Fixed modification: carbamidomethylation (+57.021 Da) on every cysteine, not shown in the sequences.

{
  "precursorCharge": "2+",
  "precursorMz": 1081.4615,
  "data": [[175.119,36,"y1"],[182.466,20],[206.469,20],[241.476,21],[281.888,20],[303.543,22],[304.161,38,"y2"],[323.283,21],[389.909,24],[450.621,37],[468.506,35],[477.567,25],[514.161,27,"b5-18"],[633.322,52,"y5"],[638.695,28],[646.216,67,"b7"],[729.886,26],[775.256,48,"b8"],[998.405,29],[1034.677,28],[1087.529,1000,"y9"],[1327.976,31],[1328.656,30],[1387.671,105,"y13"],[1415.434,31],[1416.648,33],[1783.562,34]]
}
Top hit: (+42.01)-MDEGGGGEGGSVPEDLSLEER 0.90
Monoisotopic mass: 2160.9117 Da; Error: -1.5 ppm; Cleavages seen: 6 of 20; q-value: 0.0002; Taxon: Mus musculus; Measured neutral mass: 2160.908 Da

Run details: Sample source (organism): Mus musculus. Experimental condition: material: RNA pull-down eluate from differentiated neuronal cell lysate; extract: desthiobiotinylated RNA affinity purification. The protease used was trypsin. The instrument was Q Exactive HF. Note that fragments of known charge are reported as if singly charged.